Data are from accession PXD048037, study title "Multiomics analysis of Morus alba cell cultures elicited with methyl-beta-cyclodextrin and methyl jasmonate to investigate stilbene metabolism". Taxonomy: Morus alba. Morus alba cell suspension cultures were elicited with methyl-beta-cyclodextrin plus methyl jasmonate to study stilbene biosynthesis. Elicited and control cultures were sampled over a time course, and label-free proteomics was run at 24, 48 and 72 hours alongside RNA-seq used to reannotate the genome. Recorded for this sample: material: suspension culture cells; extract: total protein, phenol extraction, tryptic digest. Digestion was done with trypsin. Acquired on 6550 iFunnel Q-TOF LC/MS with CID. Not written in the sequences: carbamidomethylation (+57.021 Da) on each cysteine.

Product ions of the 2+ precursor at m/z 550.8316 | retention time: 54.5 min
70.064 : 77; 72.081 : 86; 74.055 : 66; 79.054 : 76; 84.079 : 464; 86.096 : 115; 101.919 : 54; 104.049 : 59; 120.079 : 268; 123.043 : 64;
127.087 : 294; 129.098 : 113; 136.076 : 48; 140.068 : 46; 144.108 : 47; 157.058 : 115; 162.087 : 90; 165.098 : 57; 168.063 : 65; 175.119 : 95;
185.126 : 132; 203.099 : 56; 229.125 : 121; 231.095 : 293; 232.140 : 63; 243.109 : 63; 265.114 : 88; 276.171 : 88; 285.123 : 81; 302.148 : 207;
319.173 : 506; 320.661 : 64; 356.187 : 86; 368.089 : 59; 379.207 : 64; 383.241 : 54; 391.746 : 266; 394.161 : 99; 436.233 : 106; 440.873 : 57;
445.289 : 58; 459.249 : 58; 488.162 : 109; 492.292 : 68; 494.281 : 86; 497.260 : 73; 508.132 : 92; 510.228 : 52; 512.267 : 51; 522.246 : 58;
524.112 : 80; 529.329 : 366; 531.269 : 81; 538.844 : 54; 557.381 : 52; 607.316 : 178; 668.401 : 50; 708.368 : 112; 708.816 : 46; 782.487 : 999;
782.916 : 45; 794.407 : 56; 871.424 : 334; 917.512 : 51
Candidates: unassigned
Neutral mass: 1099.649 Da